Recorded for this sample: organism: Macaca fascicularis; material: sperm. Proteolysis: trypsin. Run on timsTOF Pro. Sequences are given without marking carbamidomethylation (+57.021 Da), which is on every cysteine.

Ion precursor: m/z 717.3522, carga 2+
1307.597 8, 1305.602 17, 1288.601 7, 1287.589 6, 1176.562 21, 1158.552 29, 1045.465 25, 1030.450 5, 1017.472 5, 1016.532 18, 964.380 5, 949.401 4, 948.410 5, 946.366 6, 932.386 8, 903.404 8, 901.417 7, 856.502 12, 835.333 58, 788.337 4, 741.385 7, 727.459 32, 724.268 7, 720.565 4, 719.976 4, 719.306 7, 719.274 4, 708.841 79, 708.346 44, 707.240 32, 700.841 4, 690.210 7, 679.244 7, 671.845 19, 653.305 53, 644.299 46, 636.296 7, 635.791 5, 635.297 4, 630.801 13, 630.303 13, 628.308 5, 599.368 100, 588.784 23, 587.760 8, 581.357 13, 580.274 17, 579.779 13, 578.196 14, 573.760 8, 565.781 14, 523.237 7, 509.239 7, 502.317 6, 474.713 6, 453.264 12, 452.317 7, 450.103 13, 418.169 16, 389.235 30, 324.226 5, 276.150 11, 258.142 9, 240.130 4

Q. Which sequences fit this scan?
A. KECCEKPLLEK
Certainty: confident, 99%

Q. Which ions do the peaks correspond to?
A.
b2-H2O	240.130
b2	258.142
y2	276.150
internal-PLL	324.226
y3	389.235
b3	418.169
internal-ECC	450.103
internal-KPLL	452.317
internal-PLLE	453.264
y4	502.317
b8^2	523.237
b4	578.196
b9^2	579.779
y9-NH3^2	580.274
y5-H2O	581.357
y9^2	588.784
y5	599.368
b10-H2O^2	635.297
b10-NH3^2	635.791
b10-NH3^2 13C	636.296
b10^2	644.299
y10^2	653.305
a5	679.244
b5-NH3	690.210
b5	707.240
parent-H2O^2	708.346
parent-NH3^2	708.841
y6	727.459
b6	835.333
y7	856.502
b7	932.386
y8	1016.532
a8	1017.472
b8	1045.465
b9	1158.552
y9	1176.562
b10	1287.589
b10 13C	1288.601
y10	1305.602

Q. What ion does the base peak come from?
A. m/z: 599.368 | Ion: y5 | Description: the last 5 residues (PLLEK), charge 1+